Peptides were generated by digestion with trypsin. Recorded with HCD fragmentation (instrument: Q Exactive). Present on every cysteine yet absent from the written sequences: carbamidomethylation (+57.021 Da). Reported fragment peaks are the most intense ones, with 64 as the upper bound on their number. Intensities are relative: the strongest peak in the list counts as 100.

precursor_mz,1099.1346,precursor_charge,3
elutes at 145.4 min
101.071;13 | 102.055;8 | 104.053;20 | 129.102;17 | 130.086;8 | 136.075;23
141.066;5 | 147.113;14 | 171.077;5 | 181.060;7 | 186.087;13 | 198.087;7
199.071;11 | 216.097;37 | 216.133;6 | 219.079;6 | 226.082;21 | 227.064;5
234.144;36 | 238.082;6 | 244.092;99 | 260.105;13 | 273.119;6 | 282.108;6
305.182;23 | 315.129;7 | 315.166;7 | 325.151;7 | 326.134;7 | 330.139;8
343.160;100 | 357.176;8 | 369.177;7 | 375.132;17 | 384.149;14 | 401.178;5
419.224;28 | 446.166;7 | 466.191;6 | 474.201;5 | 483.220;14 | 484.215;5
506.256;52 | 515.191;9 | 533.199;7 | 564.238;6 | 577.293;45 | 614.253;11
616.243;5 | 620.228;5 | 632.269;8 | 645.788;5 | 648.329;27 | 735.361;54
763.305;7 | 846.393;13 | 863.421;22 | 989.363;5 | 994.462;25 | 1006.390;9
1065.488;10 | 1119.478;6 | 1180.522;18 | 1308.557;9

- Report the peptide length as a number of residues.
  Number of residues: 31.

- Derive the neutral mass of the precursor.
  Neutral mass: 3294.382 Da; formula: (m/z − 1.00728) × 3.

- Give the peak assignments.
  immonium Q = 101.07; immonium E = 102.06; immonium M = 104.05; y1-H2O = 129.10; y1-NH3 = 130.09; immonium Y = 136.08; y1 = 147.11; NA internal = 186.09; a2 = 216.10; y2-H2O = 216.13; MS internal = 219.08; b2-H2O = 226.08; b2-NH3 = 227.06; y2 = 234.14; b2 = 244.09; MQ internal = 260.11; NAS internal = 273.12; y3 = 305.18; QDA internal = 315.13; a3 = 315.17; b3-H2O = 325.15; b3-NH3 = 326.13; SQN internal = 330.14; b3 = 343.16; NEI internal = 357.18; MNE internal = 375.13; SQNA internal = 401.18; y4 = 419.22; AMNE internal = 446.17; b4 = 474.20; y5 = 506.26; y6 = 577.29; b6-H2O = 614.25; b6 = 632.27; y13-H2O++ = 645.79; y7 = 648.33; y8 = 735.36; b7 = 763.31; y9-NH3 = 846.39; y9 = 863.42; b9-NH3 = 989.36; y10 = 994.46; b9 = 1006.39; y11 = 1065.49; b10 = 1119.48; y12 = 1180.52

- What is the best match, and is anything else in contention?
  NEVMSAMNEIYSQNASSMQDAMQSAASNASK
Estimated confidence: 99%

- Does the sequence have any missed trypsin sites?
  There are none.

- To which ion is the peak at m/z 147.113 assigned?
  It is y1 at m/z 147.113: the last residue (K), charge 1+.

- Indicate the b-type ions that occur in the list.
  b2, b3, b4, b6, b7, b9 and b10.